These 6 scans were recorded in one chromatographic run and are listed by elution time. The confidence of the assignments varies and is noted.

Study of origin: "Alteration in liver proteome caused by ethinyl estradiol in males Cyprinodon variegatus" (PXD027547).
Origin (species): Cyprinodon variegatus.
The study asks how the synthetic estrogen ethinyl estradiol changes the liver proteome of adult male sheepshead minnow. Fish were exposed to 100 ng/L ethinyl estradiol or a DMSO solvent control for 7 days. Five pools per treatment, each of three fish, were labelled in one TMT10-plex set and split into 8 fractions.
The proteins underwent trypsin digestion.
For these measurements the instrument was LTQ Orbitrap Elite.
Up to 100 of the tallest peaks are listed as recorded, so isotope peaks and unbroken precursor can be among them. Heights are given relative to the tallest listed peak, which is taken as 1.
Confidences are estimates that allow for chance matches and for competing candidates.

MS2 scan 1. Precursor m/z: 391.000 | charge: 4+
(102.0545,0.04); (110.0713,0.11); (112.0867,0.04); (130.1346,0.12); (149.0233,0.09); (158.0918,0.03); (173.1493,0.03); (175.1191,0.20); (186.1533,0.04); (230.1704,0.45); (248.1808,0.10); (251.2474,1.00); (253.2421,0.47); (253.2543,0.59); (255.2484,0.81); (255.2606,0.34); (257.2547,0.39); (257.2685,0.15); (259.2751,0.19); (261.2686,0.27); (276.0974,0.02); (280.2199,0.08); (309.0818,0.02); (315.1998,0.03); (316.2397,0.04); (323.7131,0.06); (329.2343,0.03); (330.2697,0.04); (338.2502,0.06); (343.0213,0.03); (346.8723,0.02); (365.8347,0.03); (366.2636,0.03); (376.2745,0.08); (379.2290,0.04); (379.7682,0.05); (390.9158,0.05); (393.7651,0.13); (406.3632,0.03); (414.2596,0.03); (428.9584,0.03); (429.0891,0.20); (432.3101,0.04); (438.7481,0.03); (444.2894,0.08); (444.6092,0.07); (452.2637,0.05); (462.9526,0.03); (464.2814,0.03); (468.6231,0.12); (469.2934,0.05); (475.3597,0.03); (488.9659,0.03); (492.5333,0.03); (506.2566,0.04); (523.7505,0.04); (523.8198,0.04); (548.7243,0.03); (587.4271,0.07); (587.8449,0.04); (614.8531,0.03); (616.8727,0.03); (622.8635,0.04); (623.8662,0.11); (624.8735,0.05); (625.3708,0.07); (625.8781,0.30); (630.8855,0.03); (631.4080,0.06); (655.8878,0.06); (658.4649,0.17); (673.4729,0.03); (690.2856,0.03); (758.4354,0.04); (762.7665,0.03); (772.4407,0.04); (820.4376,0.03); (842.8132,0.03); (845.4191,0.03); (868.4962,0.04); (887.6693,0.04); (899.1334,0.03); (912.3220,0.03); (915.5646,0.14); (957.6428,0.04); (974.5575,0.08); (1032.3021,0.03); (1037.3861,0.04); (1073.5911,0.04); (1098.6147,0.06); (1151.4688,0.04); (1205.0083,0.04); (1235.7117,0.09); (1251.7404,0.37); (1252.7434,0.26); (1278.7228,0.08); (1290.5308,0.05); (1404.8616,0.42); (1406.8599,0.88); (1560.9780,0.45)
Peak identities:
m/z 175.1191: y1 +R
m/z 323.7131: y3 2+ +NK[+229.1629]
m/z 452.2637: y5 2+ +QE
m/z 974.5575: y6 +A
m/z 587.4271: b1 +[+229.1629]-K[+229.1629]
m/z 658.4649: b2 +A
m/z 393.7651: b3 2+ +Q
m/z 915.5646: b4 +E
m/z 158.0918: y1-NH3
m/z 315.1998: y3-NH3 2+
m/z 758.4354: y4-NH3
m/z 379.2290: y4-H2O 2+
m/z 1560.9780: p
m/z 102.0545: immonium E
m/z 112.0867: immonium R-NH3
m/z 230.1704: cleaved tag
m/z 130.1346: reporter
Possible sequences:
1) [+229.1629]-K[+229.1629]AQENK[+229.1629]R 0.70
2) anything else 0.30

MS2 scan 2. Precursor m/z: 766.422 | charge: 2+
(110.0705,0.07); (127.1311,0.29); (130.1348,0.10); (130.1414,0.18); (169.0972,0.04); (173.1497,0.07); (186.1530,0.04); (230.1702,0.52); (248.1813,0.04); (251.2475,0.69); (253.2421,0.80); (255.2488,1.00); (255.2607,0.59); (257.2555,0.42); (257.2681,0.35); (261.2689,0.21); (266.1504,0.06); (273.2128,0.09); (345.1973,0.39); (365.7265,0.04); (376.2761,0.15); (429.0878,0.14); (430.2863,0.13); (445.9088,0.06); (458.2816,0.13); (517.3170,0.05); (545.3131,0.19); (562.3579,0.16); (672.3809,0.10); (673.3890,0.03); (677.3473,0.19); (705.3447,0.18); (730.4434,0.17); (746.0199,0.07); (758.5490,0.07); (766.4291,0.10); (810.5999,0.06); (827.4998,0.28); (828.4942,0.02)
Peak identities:
m/z 376.2761: y1 +K[+229.1629]
m/z 562.3579: y2 +W
m/z 730.4434: y4 +PA
m/z 365.7265: y4 2+
m/z 827.4998: y5 +P
m/z 345.1973: b1 +[+229.1629]-D
m/z 458.2816: b2 +I
m/z 545.3131: b3 +S
m/z 705.3447: b4 +C[+57.0215]
m/z 430.2863: a2
m/z 517.3170: a3
m/z 677.3473: a4
m/z 266.1504: internal PPA
m/z 230.1702: cleaved tag
m/z 127.1311: reporter
m/z 130.1348: reporter
m/z 130.1414: reporter
Possible sequences:
1) [+229.1629]-DISC[+57.0215]PPAWK[+229.1629] 0.95
Molecular formula: C64[13C]8H112N14[15N]2O18S | Calculated mass: 1530.8270 Da | Share of listed intensity explained: 39%

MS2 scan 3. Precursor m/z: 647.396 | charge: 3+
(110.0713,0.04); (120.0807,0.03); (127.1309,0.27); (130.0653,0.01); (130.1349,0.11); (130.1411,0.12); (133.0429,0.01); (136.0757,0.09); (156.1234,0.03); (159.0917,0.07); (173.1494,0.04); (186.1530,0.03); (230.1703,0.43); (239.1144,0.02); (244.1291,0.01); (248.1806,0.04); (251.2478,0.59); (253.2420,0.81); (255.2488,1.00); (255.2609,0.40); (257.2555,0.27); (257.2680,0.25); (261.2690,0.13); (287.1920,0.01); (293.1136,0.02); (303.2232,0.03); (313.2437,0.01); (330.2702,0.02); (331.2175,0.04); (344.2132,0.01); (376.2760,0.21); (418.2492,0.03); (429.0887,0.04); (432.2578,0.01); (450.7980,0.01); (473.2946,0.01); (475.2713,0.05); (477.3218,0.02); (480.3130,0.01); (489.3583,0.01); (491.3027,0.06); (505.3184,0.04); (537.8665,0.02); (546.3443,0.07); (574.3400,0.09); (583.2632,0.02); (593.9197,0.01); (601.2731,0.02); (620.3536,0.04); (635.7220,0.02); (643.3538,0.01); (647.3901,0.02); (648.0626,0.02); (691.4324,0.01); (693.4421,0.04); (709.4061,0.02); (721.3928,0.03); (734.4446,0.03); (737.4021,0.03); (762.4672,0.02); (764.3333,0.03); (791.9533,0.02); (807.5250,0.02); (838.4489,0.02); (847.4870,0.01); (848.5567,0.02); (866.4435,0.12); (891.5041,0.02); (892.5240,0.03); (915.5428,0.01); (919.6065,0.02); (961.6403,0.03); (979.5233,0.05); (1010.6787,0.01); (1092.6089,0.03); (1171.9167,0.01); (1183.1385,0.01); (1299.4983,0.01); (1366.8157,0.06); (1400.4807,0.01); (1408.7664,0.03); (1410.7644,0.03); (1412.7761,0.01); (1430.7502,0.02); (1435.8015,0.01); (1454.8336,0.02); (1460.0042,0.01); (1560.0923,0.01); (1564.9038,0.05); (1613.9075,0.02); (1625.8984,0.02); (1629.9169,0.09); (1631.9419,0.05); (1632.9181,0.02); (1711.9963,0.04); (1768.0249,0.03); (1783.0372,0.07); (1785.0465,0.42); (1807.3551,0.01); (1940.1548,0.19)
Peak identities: none
Possible sequences: not identified

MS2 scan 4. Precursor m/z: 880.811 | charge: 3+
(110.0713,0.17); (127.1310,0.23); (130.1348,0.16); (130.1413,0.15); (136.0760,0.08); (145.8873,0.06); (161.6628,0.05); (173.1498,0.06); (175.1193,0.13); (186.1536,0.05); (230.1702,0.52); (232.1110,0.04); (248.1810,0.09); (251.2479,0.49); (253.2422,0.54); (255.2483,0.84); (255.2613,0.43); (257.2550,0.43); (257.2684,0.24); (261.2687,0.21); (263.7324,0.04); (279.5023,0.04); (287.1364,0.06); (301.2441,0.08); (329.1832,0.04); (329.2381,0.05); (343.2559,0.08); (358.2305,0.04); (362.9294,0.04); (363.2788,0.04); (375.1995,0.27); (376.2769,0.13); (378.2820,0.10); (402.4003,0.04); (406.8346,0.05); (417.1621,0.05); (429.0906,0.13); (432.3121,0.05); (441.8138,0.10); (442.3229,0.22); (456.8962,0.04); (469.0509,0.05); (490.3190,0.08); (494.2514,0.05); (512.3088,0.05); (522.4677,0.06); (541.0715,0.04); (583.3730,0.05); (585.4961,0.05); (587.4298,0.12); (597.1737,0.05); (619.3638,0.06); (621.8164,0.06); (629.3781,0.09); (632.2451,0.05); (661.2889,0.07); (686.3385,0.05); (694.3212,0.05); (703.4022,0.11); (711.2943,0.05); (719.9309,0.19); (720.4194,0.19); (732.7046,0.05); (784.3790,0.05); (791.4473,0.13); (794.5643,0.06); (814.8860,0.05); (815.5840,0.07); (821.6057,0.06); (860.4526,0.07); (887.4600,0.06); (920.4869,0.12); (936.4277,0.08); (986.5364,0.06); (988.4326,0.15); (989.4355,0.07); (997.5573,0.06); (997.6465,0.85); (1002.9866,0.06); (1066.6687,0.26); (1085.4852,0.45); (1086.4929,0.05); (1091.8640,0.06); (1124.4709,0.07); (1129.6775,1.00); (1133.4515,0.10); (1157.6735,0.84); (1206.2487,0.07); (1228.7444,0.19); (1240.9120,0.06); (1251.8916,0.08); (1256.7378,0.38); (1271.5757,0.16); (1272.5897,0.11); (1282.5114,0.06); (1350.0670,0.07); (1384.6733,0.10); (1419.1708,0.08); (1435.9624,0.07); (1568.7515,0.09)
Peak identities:
m/z 175.1193: y1 +R
m/z 375.1995: y3 +AE
m/z 988.4326: y8
m/z 1085.4852: y9 +P
m/z 1271.5757: y11 +SV
m/z 1384.6733: y12 +I
m/z 587.4298: b1 +[+229.1629]-K[+229.1629]
m/z 441.8138: b4 2+ +PVV
m/z 997.6465: b5 +D
m/z 1157.6735: b6 +C[+57.0215]
m/z 1256.7378: b7 +V
m/z 287.1364: y2-NH3
m/z 490.3190: b5-H2O 2+
m/z 719.9309: b9-H2O 2+
m/z 720.4194: b9-NH3 2+
m/z 1129.6775: a6
m/z 1228.7444: a7
m/z 417.1621: internal TDAE
m/z 711.2943: internal PSYFTD
m/z 136.0760: immonium Y
m/z 230.1702: cleaved tag
m/z 127.1310: reporter
m/z 130.1348: reporter
m/z 130.1413: reporter
m/z 989.4355: y8 isotope
m/z 1086.4929: y9 isotope
m/z 1272.5897: y11 isotope
Possible sequences:
1) [+229.1629]-K[+229.1629]PVVDC[+57.0215]VISVPSYFTDAER 0.95
Molecular formula: C113[13C]8H192N26[15N]2O35S | Calculated mass: 2639.4035 Da | Share of listed intensity explained: 46%

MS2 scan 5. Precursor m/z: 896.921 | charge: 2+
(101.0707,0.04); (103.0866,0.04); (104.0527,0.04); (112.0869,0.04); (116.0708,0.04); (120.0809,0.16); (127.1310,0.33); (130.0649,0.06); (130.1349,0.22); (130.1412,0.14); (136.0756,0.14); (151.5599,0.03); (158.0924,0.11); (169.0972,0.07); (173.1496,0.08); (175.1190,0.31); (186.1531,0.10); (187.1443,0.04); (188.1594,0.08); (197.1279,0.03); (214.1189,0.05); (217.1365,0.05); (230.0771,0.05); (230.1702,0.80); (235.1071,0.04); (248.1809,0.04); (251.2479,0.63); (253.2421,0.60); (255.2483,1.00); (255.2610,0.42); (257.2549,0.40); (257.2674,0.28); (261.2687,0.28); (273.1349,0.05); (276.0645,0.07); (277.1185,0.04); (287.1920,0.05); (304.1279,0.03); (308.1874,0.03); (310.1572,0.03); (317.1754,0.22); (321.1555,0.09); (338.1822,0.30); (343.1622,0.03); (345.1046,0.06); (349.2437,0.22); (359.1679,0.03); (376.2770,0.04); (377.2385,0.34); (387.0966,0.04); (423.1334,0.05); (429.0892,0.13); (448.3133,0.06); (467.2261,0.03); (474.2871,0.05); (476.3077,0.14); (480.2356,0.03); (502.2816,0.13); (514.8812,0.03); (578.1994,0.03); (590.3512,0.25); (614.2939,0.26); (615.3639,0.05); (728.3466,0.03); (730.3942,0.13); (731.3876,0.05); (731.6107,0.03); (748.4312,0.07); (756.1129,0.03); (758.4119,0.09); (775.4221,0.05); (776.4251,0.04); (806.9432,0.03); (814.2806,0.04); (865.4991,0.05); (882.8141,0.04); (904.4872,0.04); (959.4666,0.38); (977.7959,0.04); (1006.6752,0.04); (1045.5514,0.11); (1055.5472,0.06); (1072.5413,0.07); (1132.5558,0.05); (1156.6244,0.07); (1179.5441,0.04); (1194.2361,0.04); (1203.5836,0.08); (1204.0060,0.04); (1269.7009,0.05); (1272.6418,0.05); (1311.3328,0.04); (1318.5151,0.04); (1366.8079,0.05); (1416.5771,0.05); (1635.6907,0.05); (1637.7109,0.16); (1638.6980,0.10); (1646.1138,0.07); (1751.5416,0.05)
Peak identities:
m/z 175.1190: y1 +R
m/z 338.1822: y2 +Y
m/z 467.2261: y3 +E
m/z 614.2939: y4 +F
m/z 377.2385: b1 +[+229.1629]-F
m/z 476.3077: b2 +V
m/z 590.3512: b3 +N
m/z 904.4872: b5 +WQ
m/z 1179.5441: b7 +C[+57.0215]D
m/z 158.0924: y1-NH3
m/z 321.1555: y2-NH3
m/z 758.4119: b4-H2O
m/z 349.2437: a1
m/z 448.3133: a2
m/z 423.1334: internal C[+57.0215]DF
m/z 101.0707: immonium Q
m/z 112.0869: immonium R-NH3
m/z 120.0809: immonium F
m/z 136.0756: immonium Y
m/z 230.1702: cleaved tag
m/z 127.1310: reporter
m/z 130.1349: reporter
m/z 130.1412: reporter
Possible sequences:
1) [+229.1629]-FVNWQC[+57.0215]DFEYR 0.98
Molecular formula: C80[13C]4H114N19[15N]O22S | Calculated mass: 1791.8242 Da | Share of listed intensity explained: 35%

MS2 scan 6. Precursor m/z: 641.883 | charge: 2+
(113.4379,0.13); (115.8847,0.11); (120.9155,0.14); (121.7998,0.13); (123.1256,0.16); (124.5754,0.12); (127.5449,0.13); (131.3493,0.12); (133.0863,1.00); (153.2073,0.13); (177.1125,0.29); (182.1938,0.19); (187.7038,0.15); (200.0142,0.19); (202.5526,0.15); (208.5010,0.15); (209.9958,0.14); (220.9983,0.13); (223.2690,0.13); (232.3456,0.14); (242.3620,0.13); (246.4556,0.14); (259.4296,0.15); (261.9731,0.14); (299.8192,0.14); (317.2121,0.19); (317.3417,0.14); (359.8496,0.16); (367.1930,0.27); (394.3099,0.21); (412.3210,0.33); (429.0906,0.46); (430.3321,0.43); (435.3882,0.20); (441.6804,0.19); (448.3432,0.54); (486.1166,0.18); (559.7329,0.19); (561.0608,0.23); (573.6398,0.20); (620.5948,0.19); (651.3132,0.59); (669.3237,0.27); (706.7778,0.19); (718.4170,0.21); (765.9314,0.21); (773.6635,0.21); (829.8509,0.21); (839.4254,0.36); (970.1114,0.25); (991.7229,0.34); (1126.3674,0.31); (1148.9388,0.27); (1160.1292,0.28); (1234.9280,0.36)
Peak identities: none
Possible sequences: unknown